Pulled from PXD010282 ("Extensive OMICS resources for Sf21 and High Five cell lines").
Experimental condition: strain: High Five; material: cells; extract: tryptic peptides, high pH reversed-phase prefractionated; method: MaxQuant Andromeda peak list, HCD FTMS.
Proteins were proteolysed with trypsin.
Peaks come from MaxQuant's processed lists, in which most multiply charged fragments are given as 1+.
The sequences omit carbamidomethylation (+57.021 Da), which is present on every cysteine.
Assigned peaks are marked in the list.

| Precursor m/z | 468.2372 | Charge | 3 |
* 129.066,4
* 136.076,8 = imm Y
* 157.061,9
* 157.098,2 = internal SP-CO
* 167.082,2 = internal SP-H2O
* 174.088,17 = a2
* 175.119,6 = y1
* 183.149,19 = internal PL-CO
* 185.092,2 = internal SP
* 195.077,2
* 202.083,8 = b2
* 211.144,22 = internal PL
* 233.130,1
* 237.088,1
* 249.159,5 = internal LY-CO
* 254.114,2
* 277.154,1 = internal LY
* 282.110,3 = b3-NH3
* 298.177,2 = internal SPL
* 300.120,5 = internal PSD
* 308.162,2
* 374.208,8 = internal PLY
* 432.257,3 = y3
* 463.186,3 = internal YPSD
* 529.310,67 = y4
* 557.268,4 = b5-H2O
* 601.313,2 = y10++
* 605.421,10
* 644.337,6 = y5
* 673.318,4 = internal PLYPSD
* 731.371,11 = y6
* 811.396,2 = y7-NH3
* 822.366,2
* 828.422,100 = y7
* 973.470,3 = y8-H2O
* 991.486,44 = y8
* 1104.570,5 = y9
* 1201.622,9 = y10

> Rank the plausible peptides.
NSPLYPSDPEKR 0.99

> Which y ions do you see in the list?
y1, y3, y4, y5, y6, y7, y8, y9 and y10.

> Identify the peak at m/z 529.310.
The peak at m/z 529.310 is y4: the last 4 residues (PEKR), charge 1+.

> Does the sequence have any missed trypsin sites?
1, C-terminal to K11.

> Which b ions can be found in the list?
b2.